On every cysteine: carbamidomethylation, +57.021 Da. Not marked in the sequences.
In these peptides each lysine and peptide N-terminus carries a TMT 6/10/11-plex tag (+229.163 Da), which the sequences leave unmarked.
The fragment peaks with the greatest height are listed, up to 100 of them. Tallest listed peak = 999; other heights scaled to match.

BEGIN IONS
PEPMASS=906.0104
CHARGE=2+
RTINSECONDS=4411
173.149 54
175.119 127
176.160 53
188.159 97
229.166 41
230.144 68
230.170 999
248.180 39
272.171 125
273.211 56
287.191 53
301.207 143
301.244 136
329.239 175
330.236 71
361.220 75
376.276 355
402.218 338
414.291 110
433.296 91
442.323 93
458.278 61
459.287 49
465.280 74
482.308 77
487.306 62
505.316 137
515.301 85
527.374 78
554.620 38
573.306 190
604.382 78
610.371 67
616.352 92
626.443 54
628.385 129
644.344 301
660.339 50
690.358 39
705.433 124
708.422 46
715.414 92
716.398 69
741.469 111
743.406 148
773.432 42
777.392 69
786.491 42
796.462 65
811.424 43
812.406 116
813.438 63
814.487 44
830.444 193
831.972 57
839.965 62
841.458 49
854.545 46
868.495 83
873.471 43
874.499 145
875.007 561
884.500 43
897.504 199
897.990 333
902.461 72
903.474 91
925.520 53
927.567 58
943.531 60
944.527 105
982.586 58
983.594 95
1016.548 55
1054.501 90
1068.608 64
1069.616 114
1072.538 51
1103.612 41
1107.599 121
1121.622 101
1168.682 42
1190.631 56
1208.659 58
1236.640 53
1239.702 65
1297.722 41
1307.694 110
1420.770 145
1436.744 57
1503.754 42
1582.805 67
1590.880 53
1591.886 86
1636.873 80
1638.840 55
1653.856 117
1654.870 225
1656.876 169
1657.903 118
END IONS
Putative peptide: GDLEVSLYTVEK [0.99]
Molecular formula: C76[13C]8H137N15[15N]2O26; Explained intensity: 33%; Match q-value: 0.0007; Protein: Bromodomain and WD repeat-containing protein 3 (Brwd3, A2AHJ4); Location: 753-764; Organism: Mus musculus; Order taken from the database: none
Peak annotations:
376.276 → y1
505.316 → y2
604.382 → y3
705.433 → y4
868.495 → y5
1068.608 → y7
287.191 → b1
402.218 → b2
515.301 → b3
644.344 → b4
743.406 → b5
830.444 → b6
943.531 → b7
925.520 → b7-H2O
487.306 → a3
616.352 → a4
715.414 → a5
897.504 → p-NH3^2+
230.170 → tag ion

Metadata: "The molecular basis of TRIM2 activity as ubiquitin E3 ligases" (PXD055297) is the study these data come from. Species in the dataset: Homo sapiens and Mus musculus. Recorded for this sample: method: TMT isobaric labelling, high pH reversed-phase fractionation, nanoLC-MS/MS DDA; fraction: fraction 11. Enzymatic digestion was performed using trypsin. The technique used to fragment the peptides was HCD.